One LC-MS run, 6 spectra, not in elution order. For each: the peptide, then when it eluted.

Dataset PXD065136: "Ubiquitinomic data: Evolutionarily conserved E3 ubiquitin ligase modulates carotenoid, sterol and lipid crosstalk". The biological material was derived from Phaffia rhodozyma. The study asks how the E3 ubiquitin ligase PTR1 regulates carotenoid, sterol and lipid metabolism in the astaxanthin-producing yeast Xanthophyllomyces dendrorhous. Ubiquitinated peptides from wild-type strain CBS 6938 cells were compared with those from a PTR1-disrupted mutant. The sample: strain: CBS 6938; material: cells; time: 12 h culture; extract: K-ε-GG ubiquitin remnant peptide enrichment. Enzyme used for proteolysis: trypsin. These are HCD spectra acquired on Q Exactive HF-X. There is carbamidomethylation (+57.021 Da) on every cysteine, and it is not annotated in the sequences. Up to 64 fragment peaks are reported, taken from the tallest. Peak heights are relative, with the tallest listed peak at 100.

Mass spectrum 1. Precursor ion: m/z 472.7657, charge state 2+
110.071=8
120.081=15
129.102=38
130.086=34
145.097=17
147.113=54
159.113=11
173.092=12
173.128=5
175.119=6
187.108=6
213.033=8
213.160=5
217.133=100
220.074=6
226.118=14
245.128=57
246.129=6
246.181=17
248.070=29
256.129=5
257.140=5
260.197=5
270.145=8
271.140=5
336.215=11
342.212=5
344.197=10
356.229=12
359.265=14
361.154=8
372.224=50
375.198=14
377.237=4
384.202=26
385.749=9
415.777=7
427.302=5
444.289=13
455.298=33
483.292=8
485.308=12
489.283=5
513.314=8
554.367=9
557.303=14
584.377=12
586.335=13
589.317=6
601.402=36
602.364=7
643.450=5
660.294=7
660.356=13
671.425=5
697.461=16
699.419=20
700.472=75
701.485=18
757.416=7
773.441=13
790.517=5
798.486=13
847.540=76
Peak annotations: 147.11 is y1, 372.22 is y3, 485.31 is y4, 584.38 is y5, 697.46 is y6, 248.07 is b2, 361.15 is b3, 129.10 is y1-H2O, 130.09 is y1-NH3, 220.07 is a2
Candidate: SCIVLPQK (confidence 0.99)
Retention time: 37.7 min

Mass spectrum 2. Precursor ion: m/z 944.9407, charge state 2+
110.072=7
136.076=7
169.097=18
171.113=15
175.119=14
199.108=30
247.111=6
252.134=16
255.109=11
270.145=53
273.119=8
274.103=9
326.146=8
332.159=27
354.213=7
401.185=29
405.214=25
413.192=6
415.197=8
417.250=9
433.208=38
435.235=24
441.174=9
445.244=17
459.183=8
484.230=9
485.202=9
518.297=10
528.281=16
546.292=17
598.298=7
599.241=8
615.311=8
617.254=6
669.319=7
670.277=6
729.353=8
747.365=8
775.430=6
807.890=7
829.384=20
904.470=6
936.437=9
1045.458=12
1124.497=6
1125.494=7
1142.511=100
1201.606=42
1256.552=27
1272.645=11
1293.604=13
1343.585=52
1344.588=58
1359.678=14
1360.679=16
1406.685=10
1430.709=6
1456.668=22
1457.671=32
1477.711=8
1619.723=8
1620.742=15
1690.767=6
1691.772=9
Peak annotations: 175.12 is y1, 435.24 is y3, 598.30 is y4, 829.38 is y7, 1045.46 is y9, 1142.51 is y10, 1256.55 is y11, 1343.59 is y12, 1456.67 is y13, 1619.72 is y14, 1690.77 is y15, 199.11 is b2, 270.15 is b3, 433.21 is b4, 546.29 is b5, 747.37 is b7, 1124.50 is y10-H2O, 252.13 is b3-H2O, 415.20 is b4-H2O, 528.28 is b5-H2O, 615.31 is b6-H2O, 729.35 is b7-H2O, 171.11 is a2, 405.21 is a4, 518.30 is a5, 169.10 is int PA, 274.10 is int SEG, 332.16 is int PAY, 445.24 is int PAYL, 136.08 is imm(Y), 1125.49 is y10-H2O isotope, 1344.59 is y12 isotope, 1457.67 is y13 isotope, 1691.77 is y15 isotope
Candidate: TPAYLSNPSEGSSYPYR (confidence 0.99)
Retention time: 62.0 min

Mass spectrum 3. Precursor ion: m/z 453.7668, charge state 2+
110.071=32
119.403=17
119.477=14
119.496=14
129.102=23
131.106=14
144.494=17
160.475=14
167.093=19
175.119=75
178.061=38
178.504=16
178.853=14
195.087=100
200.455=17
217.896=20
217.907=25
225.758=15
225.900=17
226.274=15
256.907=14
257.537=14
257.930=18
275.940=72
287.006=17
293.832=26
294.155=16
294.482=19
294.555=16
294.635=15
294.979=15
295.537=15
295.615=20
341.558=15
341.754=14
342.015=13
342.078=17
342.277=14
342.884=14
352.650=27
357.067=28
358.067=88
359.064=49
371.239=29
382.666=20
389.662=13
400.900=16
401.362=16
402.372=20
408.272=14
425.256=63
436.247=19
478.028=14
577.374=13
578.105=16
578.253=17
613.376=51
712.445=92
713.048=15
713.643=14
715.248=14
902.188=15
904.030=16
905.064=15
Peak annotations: 175.12 is y1, 371.24 is y3, 613.38 is y4, 712.45 is y5, 425.26 is y6++, 195.09 is b2, 294.16 is b3, 167.09 is a2, 110.07 is imm(H)
Candidate: GHVK[GG]PVR (confidence 0.99)
Retention time: 5.1 min

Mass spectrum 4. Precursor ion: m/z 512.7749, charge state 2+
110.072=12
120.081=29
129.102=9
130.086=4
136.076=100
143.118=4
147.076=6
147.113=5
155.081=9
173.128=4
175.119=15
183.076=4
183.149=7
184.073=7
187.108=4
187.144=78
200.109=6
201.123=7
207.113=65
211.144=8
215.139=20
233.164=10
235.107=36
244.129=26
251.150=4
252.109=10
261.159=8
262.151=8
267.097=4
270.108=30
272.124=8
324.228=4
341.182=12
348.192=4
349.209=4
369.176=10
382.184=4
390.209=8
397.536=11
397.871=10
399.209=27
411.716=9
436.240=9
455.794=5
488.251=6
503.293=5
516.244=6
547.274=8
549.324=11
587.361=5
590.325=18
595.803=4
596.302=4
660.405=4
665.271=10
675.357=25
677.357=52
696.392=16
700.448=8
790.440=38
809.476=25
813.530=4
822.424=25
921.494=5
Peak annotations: 175.12 is y1, 390.21 is y3, 503.29 is y4, 590.33 is y5, 677.36 is y6, 790.44 is y7, 235.11 is b2, 348.19 is b3, 207.11 is a2, 120.08 is imm(F)
Candidate: SFLSSLSQR (confidence 0.99)
Another precursor seems to contribute: TIIFLSTTK (2+), giving 147.11 is y1, 215.14 is b2, 349.21 is y3, 436.24 is y4, 549.32 is y5, 696.39 is y6, 809.48 is y7
Retention time: 71.6 min

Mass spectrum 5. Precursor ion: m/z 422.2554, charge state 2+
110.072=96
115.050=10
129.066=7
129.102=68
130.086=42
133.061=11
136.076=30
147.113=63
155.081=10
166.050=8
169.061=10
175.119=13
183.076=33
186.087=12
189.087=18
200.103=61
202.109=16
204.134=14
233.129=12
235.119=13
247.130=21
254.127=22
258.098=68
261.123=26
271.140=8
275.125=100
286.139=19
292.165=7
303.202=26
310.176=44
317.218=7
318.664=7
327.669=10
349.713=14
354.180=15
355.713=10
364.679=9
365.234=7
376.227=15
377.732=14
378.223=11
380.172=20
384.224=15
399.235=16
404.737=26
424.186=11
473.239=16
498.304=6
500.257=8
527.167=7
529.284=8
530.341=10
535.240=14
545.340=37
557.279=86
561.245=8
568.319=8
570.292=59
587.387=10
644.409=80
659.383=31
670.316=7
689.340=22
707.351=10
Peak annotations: 147.11 is y1, 303.20 is y3, 545.34 is y4, 644.41 is y5, 200.10 is b2, 129.10 is y1-H2O, 130.09 is y1-NH3, 378.22 is y6-NH3++, 183.08 is b2-NH3, 399.24 is int VK[GG]G, 498.30 is int VK[GG]GV
Candidate: AQVK[GG]GVK (confidence 0.98)
Retention time: 6.9 min

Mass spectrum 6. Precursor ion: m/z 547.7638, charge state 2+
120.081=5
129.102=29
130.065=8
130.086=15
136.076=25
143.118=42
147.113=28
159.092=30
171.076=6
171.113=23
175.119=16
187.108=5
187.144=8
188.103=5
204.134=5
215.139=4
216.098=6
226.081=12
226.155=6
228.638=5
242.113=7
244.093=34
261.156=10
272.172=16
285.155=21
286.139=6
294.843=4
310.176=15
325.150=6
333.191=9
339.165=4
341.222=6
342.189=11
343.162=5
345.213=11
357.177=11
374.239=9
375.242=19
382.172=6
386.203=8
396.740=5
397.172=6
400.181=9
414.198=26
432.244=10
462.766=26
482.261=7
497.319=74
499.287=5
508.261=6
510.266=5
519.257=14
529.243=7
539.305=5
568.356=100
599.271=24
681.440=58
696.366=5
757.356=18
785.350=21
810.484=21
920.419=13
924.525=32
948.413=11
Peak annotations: 147.11 is y1, 310.18 is y2, 342.19 is b3, 599.27 is b5, 785.35 is b6, 948.41 is b7, 129.10 is y1-H2O, 130.09 is y1-NH3, 757.36 is a6, 920.42 is a7, 136.08 is imm(Y), 159.09 is imm(W)
Candidate: RGQPCWYK (confidence 0.90)
Another precursor seems to contribute: GINEIAPKPR (2+), giving 171.11 is b2, 175.12 is y1, 272.17 is y2, 285.16 is b3, 414.20 is b4, 497.32 is y4, 568.36 is y5, 681.44 is y6, 810.48 is y7, 924.53 is y8
Retention time: 27.4 min